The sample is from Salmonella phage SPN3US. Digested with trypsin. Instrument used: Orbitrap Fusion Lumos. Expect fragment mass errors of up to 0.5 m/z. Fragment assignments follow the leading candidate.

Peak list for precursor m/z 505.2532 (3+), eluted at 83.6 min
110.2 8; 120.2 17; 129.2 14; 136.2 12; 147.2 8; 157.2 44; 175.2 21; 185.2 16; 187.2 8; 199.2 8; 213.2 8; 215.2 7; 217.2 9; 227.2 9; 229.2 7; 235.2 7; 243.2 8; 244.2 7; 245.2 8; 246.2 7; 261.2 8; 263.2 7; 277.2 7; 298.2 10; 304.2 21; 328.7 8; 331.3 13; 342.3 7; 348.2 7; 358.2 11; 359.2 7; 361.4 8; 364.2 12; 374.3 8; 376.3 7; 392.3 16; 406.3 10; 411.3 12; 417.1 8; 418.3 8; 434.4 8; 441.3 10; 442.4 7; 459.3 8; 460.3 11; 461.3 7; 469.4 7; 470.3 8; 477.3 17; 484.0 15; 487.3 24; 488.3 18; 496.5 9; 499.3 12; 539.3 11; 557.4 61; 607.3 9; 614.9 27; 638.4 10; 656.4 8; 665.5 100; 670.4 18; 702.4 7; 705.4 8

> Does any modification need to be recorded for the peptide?
No, nothing to report.

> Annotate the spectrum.
y1 +R at 175.2 | y2 +R at 331.3 | y3 +E at 460.3 | y4 +F at 607.3 | y6++ +ID at 418.3 | y7++ +M at 484.0 | y8++ +F at 557.4 | y9++ +D at 614.9 | y10++ +T at 665.5 | b2 +AL at 185.2 | b11++ at 670.4 | a2 or y1-H2O at 157.2 | imm F at 120.2

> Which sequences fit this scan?
1. ALTDFMIDFERR (99%)